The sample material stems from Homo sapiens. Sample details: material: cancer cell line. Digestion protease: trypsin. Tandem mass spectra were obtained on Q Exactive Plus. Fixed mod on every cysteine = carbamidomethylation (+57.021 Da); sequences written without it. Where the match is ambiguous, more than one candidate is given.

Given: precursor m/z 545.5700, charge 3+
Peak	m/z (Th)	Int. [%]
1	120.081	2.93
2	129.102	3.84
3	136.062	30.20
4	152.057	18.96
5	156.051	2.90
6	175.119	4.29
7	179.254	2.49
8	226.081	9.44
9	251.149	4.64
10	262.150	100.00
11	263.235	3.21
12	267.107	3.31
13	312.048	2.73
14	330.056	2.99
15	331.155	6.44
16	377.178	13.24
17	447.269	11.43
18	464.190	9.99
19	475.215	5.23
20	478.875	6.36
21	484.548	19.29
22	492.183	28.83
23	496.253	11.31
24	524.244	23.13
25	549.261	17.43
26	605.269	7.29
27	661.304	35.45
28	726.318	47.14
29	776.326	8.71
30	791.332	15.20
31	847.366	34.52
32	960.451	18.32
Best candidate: IS(+79.97)QEHLADHFDSR, probability 99%
Modifications: phosphorylation on S2 | Calculated mass: 1633.6886 Da | Mass error: -0.3 ppm | Bonds covered: 9 of 12 | Source protein: 1-phosphatidylinositol 4,5-bisphosphate phosphodiesterase gamma-1 (PLCG1, P19174) | Residues: 1262-1274 | Precursor neutral mass: 1633.688 Da | Residues the ladder does not order: I1-E4
Annotated peaks: 120.081 = immonium F | 175.119 = y1 | 251.149 = HL internal | 262.150 = y2 | 267.107 = EH internal | 331.155 = y5++ | 377.178 = y3 | 524.244 = y4 | 549.261 = y9++ | 605.269 = y10-NH3++ | 661.304 = y5 | 776.326 = y6 | 847.366 = y7 | 960.451 = y8